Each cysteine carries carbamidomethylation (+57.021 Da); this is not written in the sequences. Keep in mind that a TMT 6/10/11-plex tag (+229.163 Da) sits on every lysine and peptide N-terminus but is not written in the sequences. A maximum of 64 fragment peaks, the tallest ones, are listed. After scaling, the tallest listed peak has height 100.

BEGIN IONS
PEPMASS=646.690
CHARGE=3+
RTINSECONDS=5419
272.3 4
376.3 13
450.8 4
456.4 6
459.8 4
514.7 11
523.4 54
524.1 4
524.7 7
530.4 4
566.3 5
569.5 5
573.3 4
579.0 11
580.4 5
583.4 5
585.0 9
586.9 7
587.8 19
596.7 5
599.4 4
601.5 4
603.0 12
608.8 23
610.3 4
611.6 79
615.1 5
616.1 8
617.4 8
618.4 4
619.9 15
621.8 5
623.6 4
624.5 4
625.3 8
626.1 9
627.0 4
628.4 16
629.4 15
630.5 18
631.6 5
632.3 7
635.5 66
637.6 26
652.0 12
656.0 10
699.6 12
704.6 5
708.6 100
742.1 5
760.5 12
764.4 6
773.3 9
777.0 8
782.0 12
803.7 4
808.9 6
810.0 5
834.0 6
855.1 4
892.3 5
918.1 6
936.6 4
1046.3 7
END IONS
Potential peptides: {"GIGGMDGTQQQIFK": 0.90}
Modified residues: only the fixed ones
Calculated mass: 1937.0446 Da
Share of listed intensity explained: 34%
Cleavages seen: 6 of 13
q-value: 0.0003
Protein match: FAST kinase domain-containing protein 1, mitochondrial (FASTKD1, Q53R41)
Residues: 692-705
Species: Homo sapiens
Stretches of unproven order: G1-D6, G7-T8
Peak assignments: 376.3 is y1, 459.8 is b8^2+, 523.4 is y2, 579.0 is b10-18^2+, 587.8 is b10^2+, 617.4 is a5, 652.0 is b11^2+, 699.6 is b12-18^2+, 708.6 is b12^2+, 760.5 is b6, 764.4 is y4, 782.0 is b13^2+

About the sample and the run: The sample was sourced from Homo sapiens. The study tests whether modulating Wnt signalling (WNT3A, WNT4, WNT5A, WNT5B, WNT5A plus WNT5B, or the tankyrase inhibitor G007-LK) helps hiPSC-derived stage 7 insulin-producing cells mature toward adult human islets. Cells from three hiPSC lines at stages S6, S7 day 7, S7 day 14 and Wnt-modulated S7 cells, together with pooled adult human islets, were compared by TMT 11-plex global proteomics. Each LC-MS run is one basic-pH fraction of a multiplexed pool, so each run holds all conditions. The sample: run type: fraction series; material: hiPSC-derived pancreatic endocrine cells and adult pancreatic islets (mixed in TMT pool); extract: basic pH reversed-phase peptide fraction. The peptides come from proteins digested with trypsin. Spectra were acquired by CID fragmentation; the instrument was Orbitrap Fusion. MS2 resolution: low (0.5 m/z tolerance).